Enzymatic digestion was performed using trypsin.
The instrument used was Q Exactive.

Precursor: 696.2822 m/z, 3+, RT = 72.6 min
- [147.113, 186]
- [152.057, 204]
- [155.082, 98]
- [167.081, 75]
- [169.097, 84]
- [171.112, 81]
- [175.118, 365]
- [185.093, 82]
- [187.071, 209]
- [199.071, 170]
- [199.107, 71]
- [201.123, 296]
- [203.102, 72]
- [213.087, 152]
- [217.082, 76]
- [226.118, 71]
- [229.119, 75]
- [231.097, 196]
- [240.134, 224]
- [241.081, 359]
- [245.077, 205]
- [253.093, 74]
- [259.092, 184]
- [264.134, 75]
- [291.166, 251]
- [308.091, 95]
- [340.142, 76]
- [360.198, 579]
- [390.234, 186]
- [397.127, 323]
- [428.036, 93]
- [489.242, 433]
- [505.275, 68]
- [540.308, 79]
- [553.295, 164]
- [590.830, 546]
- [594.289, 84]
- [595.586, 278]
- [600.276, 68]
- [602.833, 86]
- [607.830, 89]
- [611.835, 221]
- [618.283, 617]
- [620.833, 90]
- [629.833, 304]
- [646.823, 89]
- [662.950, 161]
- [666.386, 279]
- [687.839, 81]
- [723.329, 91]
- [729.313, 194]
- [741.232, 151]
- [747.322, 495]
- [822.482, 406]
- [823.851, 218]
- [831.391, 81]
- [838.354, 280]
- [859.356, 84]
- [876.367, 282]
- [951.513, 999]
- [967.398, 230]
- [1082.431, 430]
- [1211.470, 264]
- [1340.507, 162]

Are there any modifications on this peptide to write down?
Yes, namely deamidation on Q6.

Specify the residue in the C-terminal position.
R, that is, arginine.

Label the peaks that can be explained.
175.118 is y1 | 360.198 is y3 | 489.242 is y4 | 618.283 is y5 | 747.322 is y6 | 876.367 is y7 | 229.119 is b2 | 240.134 is b4²⁺ | 594.289 is b5 | 723.329 is b6 | 838.354 is b7 | 967.398 is b8 | 1082.431 is b9 | 1211.470 is b10 | 1340.507 is b11 | 600.276 is y5-H2O | 729.313 is y6-H2O | 201.123 is a2

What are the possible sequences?
- DLIHDQ[+0.9840]DEDEEEEEGQR | 99%

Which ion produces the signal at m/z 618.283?
That peak, m/z 618.283, is y5: the last 5 residues (EEGQR), charge 1+.

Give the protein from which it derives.
NSFL1 cofactor p47 (NSFL1C, F6XMH7, Macaca mulatta), residues 77 to 93 (shared; other genes: 1).